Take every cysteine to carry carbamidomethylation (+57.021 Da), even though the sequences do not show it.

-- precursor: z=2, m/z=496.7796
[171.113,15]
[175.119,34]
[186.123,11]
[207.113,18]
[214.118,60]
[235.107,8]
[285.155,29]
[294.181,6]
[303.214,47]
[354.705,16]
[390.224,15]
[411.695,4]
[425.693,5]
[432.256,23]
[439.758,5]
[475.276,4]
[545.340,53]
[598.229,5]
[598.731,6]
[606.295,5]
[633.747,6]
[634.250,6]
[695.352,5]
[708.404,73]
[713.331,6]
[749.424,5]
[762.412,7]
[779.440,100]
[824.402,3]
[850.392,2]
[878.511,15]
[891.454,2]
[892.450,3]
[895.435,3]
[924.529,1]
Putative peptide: NVSFISAVR
Match probability: 99%
Calculated monoisotopic mass: 991.5451 Da | Mass error: -0.4 ppm | Backbone bonds with an ion: 5 of 8 | From protein: Succinate dehydrogenase [ubiquinone] iron-sulfur subunit, mitochondrial (LOC106583101, A0A1S3P435) | Taxon: Salmo salar | Neutral mass: 991.545 Da | Order taken from the database: S3-F4, S6-V8
Peak labels: 175.119 (y1), 432.256 (y4), 545.340 (y5), 779.440 (y7), 390.224 (y7++), 878.511 (y8), 439.758 (y8++), 214.118 (b2), 762.412 (y7-NH3), 186.123 (a2), 171.113 (AV internal), 207.113 (SF-CO internal), 235.107 (SF internal)

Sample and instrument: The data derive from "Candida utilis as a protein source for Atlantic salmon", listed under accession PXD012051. Species of origin: Salmo salar. The sample: material: blood plasma. Enzyme used for proteolysis: trypsin. The mass spectrometer used for acquisition was Q Exactive.